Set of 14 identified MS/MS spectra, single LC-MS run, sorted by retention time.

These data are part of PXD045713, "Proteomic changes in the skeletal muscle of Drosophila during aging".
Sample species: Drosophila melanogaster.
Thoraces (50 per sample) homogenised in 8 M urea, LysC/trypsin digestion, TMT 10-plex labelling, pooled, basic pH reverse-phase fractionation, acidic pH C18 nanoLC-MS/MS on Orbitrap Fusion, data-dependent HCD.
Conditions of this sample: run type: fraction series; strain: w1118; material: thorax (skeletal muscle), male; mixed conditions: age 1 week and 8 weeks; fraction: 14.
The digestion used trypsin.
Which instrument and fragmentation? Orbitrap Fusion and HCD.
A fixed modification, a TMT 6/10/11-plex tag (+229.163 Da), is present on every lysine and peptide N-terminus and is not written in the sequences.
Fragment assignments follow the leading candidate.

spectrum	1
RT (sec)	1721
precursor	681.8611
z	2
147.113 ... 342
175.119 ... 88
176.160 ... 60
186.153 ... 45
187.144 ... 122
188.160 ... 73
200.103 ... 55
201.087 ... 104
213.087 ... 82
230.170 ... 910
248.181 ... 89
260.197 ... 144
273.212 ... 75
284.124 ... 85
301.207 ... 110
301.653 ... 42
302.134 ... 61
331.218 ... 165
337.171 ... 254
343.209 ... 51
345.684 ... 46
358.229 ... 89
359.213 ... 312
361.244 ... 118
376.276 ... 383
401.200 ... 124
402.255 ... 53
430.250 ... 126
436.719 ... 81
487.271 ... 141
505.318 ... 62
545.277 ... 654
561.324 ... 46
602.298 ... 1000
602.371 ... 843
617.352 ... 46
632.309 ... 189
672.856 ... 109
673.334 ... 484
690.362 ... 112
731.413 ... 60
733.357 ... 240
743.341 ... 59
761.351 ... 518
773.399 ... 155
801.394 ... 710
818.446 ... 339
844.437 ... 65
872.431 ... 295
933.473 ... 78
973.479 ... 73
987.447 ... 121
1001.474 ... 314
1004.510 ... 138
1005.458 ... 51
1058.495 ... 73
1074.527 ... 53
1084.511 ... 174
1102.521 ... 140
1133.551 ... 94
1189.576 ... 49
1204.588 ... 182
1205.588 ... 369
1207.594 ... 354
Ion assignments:
376.276 y1
505.318 y2
602.371 y3
731.413 y4
818.446 y5
933.473 y6
1004.510 y7
359.213 b1
430.250 b2
545.277 b3
632.309 b4
761.351 b5
987.447 b7
743.341 b5-H2O
331.218 a1
402.255 a2
733.357 a5
672.856 precursor-H2O++
230.170 whole tag
Plausible peptides: {"EADSEPEK": 0.99}
Backbone bonds with an ion: 7 of 7
Order taken from the database: none

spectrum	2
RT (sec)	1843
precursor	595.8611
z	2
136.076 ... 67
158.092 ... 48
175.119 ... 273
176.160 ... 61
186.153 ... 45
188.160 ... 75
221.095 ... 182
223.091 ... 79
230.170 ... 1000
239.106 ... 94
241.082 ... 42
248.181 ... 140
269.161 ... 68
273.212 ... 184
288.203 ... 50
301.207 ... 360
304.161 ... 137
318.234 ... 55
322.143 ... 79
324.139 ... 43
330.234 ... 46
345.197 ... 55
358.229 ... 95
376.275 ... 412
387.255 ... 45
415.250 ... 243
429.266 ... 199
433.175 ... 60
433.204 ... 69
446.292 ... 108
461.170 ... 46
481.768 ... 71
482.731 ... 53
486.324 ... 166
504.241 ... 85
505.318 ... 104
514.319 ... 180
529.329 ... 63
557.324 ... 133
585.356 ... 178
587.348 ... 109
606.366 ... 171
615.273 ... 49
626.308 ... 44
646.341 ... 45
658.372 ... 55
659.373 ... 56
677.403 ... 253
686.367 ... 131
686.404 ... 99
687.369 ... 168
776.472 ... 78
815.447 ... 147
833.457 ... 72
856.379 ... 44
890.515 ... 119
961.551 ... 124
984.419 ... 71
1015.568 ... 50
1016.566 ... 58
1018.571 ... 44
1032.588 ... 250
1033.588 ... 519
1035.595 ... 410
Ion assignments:
376.275 y1
505.318 y2
606.366 y3
677.403 y4
776.472 y5
890.515 y6
301.207 b1
415.250 b2
514.319 b3
585.356 b4
686.404 b5
815.447 b6
273.212 a1
387.255 a2
486.324 a3
587.348 precursor-NH3++
230.170 whole tag
Plausible peptides: {"ANVATEK": 0.99}
Backbone bonds with an ion: 6 of 6
Order taken from the database: none

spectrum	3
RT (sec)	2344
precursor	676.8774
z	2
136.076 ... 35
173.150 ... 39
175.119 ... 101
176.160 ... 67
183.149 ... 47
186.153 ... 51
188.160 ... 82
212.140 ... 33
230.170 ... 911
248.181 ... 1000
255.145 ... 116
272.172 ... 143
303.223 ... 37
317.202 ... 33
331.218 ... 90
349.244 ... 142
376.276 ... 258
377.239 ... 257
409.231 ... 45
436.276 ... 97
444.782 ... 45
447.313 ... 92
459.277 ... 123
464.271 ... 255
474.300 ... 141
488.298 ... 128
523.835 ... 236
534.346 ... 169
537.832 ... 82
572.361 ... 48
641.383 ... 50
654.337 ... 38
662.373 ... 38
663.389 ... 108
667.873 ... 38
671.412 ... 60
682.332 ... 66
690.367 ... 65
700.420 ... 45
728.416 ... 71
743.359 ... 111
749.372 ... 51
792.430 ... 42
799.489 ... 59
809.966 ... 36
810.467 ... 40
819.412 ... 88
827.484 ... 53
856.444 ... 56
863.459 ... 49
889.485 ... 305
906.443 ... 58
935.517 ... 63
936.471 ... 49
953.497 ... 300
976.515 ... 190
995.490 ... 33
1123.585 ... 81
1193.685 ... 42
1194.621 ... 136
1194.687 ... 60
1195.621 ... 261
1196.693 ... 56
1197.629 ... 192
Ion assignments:
376.276 y1
447.313 y2
534.346 y3
663.389 y4
792.430 y5
889.485 y6
976.515 y7
377.239 b1
464.271 b2
690.367 b4
819.412 b5
906.443 b6
349.244 a1
436.276 a2
662.373 a4
667.873 precursor-H2O++
230.170 whole tag
Plausible peptides: {"FSPEESAK": 0.99}
Backbone bonds with an ion: 7 of 7
Order taken from the database: none

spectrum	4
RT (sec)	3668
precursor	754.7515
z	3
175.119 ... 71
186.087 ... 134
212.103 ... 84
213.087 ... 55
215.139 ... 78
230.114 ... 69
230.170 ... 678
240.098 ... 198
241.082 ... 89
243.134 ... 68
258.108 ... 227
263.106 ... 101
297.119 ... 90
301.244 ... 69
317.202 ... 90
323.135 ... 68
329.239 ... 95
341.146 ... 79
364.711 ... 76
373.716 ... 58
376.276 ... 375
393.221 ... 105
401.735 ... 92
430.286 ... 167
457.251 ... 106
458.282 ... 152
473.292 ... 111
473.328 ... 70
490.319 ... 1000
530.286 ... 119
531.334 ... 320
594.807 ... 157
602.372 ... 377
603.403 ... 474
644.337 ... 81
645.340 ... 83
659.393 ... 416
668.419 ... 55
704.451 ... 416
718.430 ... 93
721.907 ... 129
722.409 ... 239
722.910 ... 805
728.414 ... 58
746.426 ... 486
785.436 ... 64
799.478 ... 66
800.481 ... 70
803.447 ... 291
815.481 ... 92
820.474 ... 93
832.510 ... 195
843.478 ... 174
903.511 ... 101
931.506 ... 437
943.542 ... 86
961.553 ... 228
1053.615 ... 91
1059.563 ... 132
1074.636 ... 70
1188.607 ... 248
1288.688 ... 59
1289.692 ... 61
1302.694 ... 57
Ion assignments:
376.276 y1
490.319 y2
603.403 y3
704.451 y4
832.510 y5
961.553 y6
1074.636 y7
317.202 b1
430.286 b2
531.334 b3
602.372 b4
659.393 b5
746.426 b6
803.447 b7
931.506 b8
1059.563 b9
1188.607 b10
473.292 y2-NH3
815.481 y5-NH3
943.542 y6-H2O
728.414 b6-H2O
785.436 b7-H2O
718.430 a6
903.511 a8
186.087 internal GQ
212.103 internal QT-H2O
215.139 internal LT
230.114 internal QT
240.098 internal QE-H2O
243.134 internal EI
258.108 internal QE
230.170 whole tag
Plausible peptides: {"SLTAGSGQQEIEQTINK": 0.99}
Backbone bonds with an ion: 16 of 16
Order taken from the database: none

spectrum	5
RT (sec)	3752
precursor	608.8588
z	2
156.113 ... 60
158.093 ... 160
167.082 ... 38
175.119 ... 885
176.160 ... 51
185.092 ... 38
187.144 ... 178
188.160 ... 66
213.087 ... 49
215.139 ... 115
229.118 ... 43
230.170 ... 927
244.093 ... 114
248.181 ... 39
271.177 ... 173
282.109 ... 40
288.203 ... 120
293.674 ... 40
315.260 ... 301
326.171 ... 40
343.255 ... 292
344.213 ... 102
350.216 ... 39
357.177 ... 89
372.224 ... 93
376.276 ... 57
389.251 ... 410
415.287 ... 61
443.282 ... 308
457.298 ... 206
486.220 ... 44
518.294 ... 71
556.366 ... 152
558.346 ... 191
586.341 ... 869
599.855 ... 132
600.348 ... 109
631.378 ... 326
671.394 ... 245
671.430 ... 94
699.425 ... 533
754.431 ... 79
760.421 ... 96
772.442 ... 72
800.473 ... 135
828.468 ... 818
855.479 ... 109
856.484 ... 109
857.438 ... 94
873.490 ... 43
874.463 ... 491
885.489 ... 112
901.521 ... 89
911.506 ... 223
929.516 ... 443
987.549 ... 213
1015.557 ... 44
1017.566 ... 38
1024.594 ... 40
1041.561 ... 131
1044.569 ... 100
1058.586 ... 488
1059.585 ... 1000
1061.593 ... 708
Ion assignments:
175.119 y1
288.203 y2
389.251 y3
518.294 y4
631.378 y5
760.421 y6
874.463 y7
343.255 b1
457.298 b2
586.341 b3
699.425 b4
828.468 b5
929.516 b6
158.093 y1-NH3
271.177 y2-NH3
372.224 y3-NH3
857.438 y7-NH3
911.506 b6-H2O
1024.594 b7-H2O
315.260 a1
558.346 a3
671.430 a4
800.473 a5
901.521 a6
599.855 precursor-H2O++
600.348 precursor-NH3++
187.144 internal TL-CO
215.139 internal TL
244.093 internal NE
357.177 internal NEL
486.220 internal NELE
230.170 whole tag
Plausible peptides: {"INELETLR": 0.99}
Backbone bonds with an ion: 7 of 7
Order taken from the database: none

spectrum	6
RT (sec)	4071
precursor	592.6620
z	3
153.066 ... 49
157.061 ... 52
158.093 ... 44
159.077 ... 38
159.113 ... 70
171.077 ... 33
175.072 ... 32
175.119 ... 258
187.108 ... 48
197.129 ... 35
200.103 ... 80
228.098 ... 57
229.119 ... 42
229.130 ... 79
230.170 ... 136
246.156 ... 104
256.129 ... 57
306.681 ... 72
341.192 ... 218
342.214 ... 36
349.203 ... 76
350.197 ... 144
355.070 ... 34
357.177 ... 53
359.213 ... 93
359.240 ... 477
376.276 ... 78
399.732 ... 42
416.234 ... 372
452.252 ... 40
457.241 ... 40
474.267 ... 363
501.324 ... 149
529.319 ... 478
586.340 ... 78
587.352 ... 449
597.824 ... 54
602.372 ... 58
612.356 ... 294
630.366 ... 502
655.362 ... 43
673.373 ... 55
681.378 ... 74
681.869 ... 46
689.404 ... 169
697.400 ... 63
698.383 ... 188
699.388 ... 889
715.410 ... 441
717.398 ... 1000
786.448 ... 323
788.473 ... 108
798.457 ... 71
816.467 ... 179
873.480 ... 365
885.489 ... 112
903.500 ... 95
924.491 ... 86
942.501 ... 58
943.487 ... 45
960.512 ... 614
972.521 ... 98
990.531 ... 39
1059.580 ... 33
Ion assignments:
175.119 y1
246.156 y2
359.240 y3
474.267 y4
587.352 y5
715.410 y6
786.448 y7
873.480 y8
960.512 y9
1059.580 y10
359.213 b1
416.234 b2
529.319 b3
630.366 b4
717.398 b5
816.467 b6
903.500 b7
990.531 b8
158.093 y1-NH3
229.130 y2-NH3
342.214 y3-NH3
457.241 y4-NH3
697.400 y6-H2O
698.383 y6-NH3
349.203 y6-H2O++
942.501 y9-H2O
943.487 y9-NH3
612.356 b4-H2O
699.388 b5-H2O
798.457 b6-H2O
885.489 b7-H2O
972.521 b8-H2O
501.324 a3
602.372 a4
689.404 a5
788.473 a6
157.061 internal SS-H2O
159.077 internal SA
159.113 internal SV-CO
175.072 internal SS
187.108 internal SV
200.103 internal AQ
229.119 internal LD
357.177 internal QLD
230.170 whole tag
Plausible peptides: {"EGLTSVSSAQLDLAR": 0.99}
Backbone bonds with an ion: 14 of 14
Order taken from the database: none

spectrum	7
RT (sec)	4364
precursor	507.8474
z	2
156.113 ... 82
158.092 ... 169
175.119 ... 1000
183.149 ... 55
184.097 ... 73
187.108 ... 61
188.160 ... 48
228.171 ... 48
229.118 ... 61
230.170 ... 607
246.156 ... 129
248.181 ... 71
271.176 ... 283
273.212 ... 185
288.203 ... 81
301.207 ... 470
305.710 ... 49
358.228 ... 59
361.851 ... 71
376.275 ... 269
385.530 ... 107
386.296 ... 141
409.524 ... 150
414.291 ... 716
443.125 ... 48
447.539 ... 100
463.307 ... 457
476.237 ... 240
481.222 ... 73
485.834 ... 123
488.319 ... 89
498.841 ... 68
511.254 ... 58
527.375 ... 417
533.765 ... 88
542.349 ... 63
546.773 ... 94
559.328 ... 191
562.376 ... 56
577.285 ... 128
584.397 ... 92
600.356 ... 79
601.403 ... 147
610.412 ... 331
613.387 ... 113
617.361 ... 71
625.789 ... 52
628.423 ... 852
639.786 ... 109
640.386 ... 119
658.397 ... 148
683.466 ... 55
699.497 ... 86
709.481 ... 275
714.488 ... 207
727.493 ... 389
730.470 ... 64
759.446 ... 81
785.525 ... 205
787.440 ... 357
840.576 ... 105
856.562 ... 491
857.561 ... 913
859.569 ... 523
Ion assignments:
175.119 y1
288.203 y2
488.319 y4
601.403 y5
714.488 y6
301.207 b1
414.291 b2
527.375 b3
628.423 b4
727.493 b5
840.576 b6
158.092 y1-NH3
271.176 y2-NH3
610.412 b4-H2O
709.481 b5-H2O
273.212 a1
386.296 a2
699.497 a5
498.841 precursor-H2O++
230.170 whole tag
Plausible peptides: {"AIITVLR": 0.99}
Backbone bonds with an ion: 6 of 6
Order taken from the database: none

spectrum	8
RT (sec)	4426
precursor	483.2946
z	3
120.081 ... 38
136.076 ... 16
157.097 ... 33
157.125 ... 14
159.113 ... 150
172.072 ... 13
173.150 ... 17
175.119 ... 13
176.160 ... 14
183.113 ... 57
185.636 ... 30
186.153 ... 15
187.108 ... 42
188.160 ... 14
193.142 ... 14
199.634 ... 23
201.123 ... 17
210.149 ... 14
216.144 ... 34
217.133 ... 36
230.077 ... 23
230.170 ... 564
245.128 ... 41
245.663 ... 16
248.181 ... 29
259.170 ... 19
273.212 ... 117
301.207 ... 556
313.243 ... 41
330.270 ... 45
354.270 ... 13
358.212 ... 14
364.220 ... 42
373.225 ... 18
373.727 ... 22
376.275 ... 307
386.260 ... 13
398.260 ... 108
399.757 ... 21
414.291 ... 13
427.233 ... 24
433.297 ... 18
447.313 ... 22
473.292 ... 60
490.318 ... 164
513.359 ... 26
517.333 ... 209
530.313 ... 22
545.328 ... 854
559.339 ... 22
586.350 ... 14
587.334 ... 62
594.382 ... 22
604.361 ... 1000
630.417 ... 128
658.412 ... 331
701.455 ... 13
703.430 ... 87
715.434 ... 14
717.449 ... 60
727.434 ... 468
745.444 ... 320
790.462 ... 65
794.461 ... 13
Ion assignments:
376.275 y1
490.318 y2
245.663 y2++
604.361 y4
703.430 y5
790.462 y6
301.207 b1
398.260 b2
545.328 b3
658.412 b4
745.444 b5
473.292 y2-NH3
530.313 y3-NH3
586.350 y4-H2O
587.334 y4-NH3
727.434 b5-H2O
273.212 a1
517.333 a3
630.417 a4
717.449 a5
157.097 internal VG
159.113 internal SV-CO
172.072 internal GN
183.113 internal LS-H2O
187.108 internal SV
201.123 internal LS
217.133 internal PF-CO
245.128 internal PF
358.212 internal PFL
120.081 imm F
230.170 whole tag
Plausible peptides: {"APFLSVGGNK": 0.99}
Backbone bonds with an ion: 8 of 9
Order taken from the database: none

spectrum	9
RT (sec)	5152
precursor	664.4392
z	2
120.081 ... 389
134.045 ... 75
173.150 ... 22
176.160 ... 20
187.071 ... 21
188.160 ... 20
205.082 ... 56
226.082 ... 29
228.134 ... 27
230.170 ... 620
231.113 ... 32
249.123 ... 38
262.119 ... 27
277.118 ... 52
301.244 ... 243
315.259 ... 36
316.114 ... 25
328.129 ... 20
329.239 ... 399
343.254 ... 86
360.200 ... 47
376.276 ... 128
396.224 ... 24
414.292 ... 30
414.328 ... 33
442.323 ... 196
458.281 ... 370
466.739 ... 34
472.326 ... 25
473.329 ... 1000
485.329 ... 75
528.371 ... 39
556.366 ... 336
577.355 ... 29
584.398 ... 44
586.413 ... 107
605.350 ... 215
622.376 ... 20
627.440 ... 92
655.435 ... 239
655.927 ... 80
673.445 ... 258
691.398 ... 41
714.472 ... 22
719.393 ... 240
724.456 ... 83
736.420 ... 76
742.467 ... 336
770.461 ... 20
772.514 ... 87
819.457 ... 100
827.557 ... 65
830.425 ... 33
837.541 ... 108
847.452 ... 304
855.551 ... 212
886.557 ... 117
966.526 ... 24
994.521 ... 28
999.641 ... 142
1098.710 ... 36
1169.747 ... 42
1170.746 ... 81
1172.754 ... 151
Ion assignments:
376.276 y1
473.329 y2
586.413 y3
673.445 y4
772.514 y5
886.557 y6
999.641 y7
329.239 b1
442.323 b2
556.366 b3
655.435 b4
742.467 b5
855.551 b6
724.456 b5-H2O
837.541 b6-H2O
301.244 a1
414.328 a2
528.371 a3
627.440 a4
714.472 a5
827.557 a6
655.927 precursor-NH3++
228.134 internal LN
230.170 whole tag
Plausible peptides: {"VLNVSLPK": 0.99}
Backbone bonds with an ion: 7 of 7
Order taken from the database: none

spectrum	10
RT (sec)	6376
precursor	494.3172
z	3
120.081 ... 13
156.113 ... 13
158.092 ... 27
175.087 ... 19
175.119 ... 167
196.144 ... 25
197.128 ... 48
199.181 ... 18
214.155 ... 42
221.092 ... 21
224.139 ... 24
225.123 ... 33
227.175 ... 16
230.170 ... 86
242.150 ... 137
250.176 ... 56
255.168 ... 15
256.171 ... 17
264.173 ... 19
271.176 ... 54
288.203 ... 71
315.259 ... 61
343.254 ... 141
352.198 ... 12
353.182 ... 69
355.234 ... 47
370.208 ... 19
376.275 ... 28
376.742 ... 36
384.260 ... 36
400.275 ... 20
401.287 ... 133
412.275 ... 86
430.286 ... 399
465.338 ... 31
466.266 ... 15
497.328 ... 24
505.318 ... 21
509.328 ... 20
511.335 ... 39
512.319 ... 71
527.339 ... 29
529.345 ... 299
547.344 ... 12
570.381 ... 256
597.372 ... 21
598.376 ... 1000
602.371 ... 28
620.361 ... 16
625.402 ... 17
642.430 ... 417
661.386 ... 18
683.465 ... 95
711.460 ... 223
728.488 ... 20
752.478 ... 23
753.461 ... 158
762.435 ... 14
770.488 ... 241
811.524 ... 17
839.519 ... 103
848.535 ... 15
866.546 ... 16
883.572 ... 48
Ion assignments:
175.119 y1
288.203 y2
401.287 y3
529.345 y4
642.430 y5
770.488 y6
883.572 y7
343.254 b1
430.286 b2
527.339 b3
598.376 b4
711.460 b5
839.519 b6
158.092 y1-NH3
271.176 y2-NH3
384.260 y3-NH3
511.335 y4-H2O
512.319 y4-NH3
625.402 y5-NH3
753.461 y6-NH3
866.546 y7-NH3
412.275 b2-H2O
509.328 b3-H2O
315.259 a1
570.381 a4
683.465 a5
811.524 a6
199.181 internal LL-CO
214.155 internal LQ-CO
227.175 internal LL
242.150 internal LQ
355.234 internal LQL
370.208 internal QLQ
230.170 whole tag
Plausible peptides: {"ISPALQLQLLR": 0.99}
Backbone bonds with an ion: 10 of 10
Order taken from the database: none

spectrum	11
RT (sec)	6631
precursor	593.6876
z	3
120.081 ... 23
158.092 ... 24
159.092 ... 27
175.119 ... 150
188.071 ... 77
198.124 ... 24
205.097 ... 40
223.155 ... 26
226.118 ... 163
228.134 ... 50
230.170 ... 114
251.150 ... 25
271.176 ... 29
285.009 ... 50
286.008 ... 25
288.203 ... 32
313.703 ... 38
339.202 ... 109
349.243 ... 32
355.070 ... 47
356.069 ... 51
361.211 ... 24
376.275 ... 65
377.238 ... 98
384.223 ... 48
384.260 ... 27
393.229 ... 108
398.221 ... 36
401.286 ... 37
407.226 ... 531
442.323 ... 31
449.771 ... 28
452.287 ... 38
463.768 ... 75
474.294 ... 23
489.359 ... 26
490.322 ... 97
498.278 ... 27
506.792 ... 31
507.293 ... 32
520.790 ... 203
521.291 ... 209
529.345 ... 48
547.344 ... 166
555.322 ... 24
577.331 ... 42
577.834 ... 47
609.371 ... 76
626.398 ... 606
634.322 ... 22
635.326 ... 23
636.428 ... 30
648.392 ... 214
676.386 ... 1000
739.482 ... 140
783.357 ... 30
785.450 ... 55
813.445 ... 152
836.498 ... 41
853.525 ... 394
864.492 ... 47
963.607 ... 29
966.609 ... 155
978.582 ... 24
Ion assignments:
175.119 y1
288.203 y2
401.286 y3
529.345 y4
626.398 y5
313.703 y5++
739.482 y6
853.525 y7
966.609 y8
377.238 b1
490.322 b2
547.344 b3
676.386 b4
813.445 b5
407.226 b5++
463.768 b6++
520.790 b7++
577.331 b8++
158.092 y1-NH3
271.176 y2-NH3
384.260 y3-NH3
609.371 y5-NH3
836.498 y7-NH3
398.221 b5-H2O++
349.243 a1
648.392 a4
785.450 a5
198.124 internal PQ-CO
223.155 internal HL-CO
226.118 internal PQ
228.134 internal LN
251.150 internal HL
339.202 internal LPQ
452.287 internal LPQL
120.081 imm F
230.170 whole tag
521.291 b7++ 13C
577.834 b8++ 13C
Plausible peptides: {"FLGEHLNLPQLLR": 0.99}
Backbone bonds with an ion: 12 of 12
Order taken from the database: none

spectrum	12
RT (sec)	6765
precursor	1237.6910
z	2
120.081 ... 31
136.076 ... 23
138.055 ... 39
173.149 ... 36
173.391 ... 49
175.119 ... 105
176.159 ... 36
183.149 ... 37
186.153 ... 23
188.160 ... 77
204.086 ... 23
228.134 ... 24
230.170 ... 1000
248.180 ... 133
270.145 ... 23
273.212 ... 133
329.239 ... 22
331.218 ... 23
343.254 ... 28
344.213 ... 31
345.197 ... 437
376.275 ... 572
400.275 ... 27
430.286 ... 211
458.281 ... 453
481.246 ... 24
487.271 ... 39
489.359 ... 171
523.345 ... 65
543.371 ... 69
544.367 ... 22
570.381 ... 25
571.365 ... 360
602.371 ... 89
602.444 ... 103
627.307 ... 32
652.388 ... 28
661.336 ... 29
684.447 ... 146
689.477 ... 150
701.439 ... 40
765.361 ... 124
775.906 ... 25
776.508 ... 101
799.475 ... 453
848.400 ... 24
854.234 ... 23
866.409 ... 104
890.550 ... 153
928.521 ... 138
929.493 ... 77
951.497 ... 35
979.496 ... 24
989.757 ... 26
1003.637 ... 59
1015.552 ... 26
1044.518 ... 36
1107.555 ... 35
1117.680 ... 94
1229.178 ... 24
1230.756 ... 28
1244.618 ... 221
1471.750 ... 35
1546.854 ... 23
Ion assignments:
376.275 y1
489.359 y2
602.444 y3
689.477 y4
776.508 y5
890.550 y6
1003.637 y7
1117.680 y8
1230.756 y9
1546.854 y12
345.197 b1
458.281 b2
571.365 b3
684.447 b4
799.475 b5
928.521 b6
1015.552 b7
1244.618 b9
1471.750 b11
430.286 a2
543.371 a3
1229.178 precursor-NH3++
228.134 internal IN
230.170 whole tag
Plausible peptides: {"DLILDESNDINLNSSLIK": 0.99}
Backbone bonds with an ion: 16 of 17
Order taken from the database: N8-D9

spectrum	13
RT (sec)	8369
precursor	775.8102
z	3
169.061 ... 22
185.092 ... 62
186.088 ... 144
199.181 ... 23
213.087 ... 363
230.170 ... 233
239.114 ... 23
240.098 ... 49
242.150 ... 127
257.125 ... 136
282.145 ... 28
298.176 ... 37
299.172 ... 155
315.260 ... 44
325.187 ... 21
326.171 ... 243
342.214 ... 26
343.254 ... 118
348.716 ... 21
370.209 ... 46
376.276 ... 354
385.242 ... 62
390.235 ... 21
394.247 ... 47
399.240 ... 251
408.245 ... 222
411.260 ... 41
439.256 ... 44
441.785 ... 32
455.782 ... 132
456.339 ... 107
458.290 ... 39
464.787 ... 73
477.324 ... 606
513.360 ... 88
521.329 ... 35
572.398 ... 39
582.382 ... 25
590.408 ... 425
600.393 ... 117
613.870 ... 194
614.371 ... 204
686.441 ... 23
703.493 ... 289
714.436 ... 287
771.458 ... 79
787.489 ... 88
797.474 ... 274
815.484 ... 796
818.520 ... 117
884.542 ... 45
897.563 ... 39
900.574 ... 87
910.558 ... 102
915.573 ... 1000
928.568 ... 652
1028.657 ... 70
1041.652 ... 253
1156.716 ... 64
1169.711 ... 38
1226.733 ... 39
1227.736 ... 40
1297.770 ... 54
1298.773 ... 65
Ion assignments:
376.276 y1
477.324 y2
590.408 y3
703.493 y4
818.520 y5
915.573 y6
458.290 y6++
1028.657 y7
1156.716 y9
343.254 b1
456.339 b2
513.360 b3
600.393 b4
714.436 b5
815.484 b6
928.568 b7
1041.652 b8
1169.711 b9
1226.733 b10
1297.770 b11
572.398 y3-H2O
897.563 y6-H2O
582.382 b4-H2O
797.474 b6-H2O
910.558 b7-H2O
315.260 a1
686.441 a5
787.489 a6
900.574 a7
185.092 internal PD-CO
186.088 internal QG
213.087 internal PD
242.150 internal IQ
257.125 internal QGA
299.172 internal IQG
326.171 internal LPD
370.209 internal IQGA
439.256 internal LPDI
230.170 whole tag
1227.736 b10 13C
1298.773 b11 13C
Plausible peptides: {"ILGSNTIIQGALPDILTK": 0.99}
Backbone bonds with an ion: 17 of 17
Order taken from the database: none

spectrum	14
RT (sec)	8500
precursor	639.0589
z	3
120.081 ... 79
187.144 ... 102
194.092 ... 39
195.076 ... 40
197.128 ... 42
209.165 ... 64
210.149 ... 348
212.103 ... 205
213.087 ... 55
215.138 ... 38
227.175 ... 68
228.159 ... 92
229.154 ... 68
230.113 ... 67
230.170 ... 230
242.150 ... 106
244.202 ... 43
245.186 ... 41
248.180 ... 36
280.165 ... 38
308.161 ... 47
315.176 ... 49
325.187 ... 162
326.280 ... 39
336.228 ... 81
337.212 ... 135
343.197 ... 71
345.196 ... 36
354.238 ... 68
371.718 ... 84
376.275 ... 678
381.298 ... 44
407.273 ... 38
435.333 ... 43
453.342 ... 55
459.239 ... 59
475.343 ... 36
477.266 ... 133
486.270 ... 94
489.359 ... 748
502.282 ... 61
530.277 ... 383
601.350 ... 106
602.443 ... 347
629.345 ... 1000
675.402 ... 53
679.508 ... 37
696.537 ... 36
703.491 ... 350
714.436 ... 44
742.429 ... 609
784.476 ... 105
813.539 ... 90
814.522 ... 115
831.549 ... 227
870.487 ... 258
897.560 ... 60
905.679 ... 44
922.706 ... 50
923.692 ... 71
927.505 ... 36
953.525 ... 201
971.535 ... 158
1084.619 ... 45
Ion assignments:
376.275 y1
489.359 y2
245.186 y2++
602.443 y3
703.491 y4
831.549 y5
345.196 b1
459.239 b2
530.277 b3
629.345 b4
742.429 b5
870.487 b6
971.535 b7
1084.619 b8
813.539 y5-H2O
814.522 y5-NH3
407.273 y5-H2O++
953.525 b7-H2O
502.282 a3
601.350 a4
714.436 a5
187.144 internal TL-CO
197.128 internal TL-H2O
212.103 internal QT-H2O
215.138 internal TL
227.175 internal LL
230.113 internal QT
242.150 internal IQ
325.187 internal IQT-H2O
343.197 internal IQT
230.170 whole tag
Plausible peptides: {"DNAVIQTLQTLLK": 0.99}
Backbone bonds with an ion: 12 of 12
Order taken from the database: none